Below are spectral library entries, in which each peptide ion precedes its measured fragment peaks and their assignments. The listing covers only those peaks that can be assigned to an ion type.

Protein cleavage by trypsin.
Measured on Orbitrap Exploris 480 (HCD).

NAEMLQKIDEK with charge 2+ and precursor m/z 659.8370
101.071 16 (immonium Q)
102.055 23 (immonium E)
104.053 19 (immonium M)
129.102 100 (y1-H2O)
130.086 24 (y1-NH3)
147.113 52 (y1)
158.092 66 (a2)
186.087 76 (b2)
258.146 42 (y2-H2O)
276.156 50 (y2)
315.130 53 (b3)
391.185 20 (y3)
446.169 19 (b4)
504.265 19 (y4)
558.293 13 (y9-H2O 2+)
567.296 22 (y9 2+)
602.815 24 (y10 2+)
632.367 28 (y5)
650.834 49 (precursor-H2O 2+)
743.400 17 (y6-NH3)
760.421 29 (y6)
873.506 44 (y7)
928.489 11 (b8)
1004.546 52 (y8)
1026.493 16 (b9-NH3)
1027.502 16 (b9-NH3 M+1)
1043.519 35 (b9)
1115.573 10 (y9-H2O)
1133.586 47 (y9)
1172.563 10 (b10)
Conf.: very high

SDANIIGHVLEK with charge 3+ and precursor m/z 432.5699
102.055 13 (immonium E)
110.071 19 (immonium H)
129.102 100 (y1-H2O)
130.086 28 (y1-NH3)
147.113 51 (y1)
175.071 47 (a2)
203.066 61 (b2)
341.698 13 (y6 2+)
389.240 11 (y3)
398.239 17 (y7 2+)
454.781 9 (y8 2+)
488.311 10 (y4)
511.804 8 (y9 2+)
625.367 9 (y5)
682.389 72 (y6)
795.472 62 (y7)
908.551 12 (y8)
Conf.: very high

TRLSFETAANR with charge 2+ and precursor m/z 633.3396
112.087 13 (immonium R-NH3)
120.081 28 (immonium F)
158.092 16 (y1-NH3)
175.119 62 (y1)
241.129 66 (b2-NH3)
258.156 23 (b2)
272.135 21 (y2-NH3)
343.168 13 (y3-NH3)
532.284 33 (y5)
624.326 65 (precursor-H2O 2+)
624.821 100 (precursor-NH3 2+)
661.325 22 (y6)
734.383 28 (b6)
808.391 22 (y7)
835.430 16 (b7)
895.427 67 (y8)
906.466 24 (b8)
977.506 20 (b9)
1008.509 70 (y9)
1091.545 29 (b10)
Conf.: high